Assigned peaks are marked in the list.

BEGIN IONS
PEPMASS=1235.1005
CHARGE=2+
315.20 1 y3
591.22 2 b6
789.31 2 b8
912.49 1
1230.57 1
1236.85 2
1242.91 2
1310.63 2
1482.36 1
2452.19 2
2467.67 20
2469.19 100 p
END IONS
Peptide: C[Carbamidomethyl]SATGNPTPMLEWIGGPSGQLPAK - toss-up, 60%
Observed mass: 2468.186 Da

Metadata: The sample originates from Mus musculus. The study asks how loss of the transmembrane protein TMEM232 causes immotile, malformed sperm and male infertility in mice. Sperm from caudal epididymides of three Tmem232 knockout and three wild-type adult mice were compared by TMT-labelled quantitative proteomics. Sample conditions: material: sperm from caudal epididymis; time: 8 weeks old; multiplexed genotypes: Tmem232 knockout and wild type. Enzyme: trypsin. The data come from timsTOF Pro. These are deconvoluted peaks, so an ion of higher charge, the precursor included, can appear at its 1+ m/z.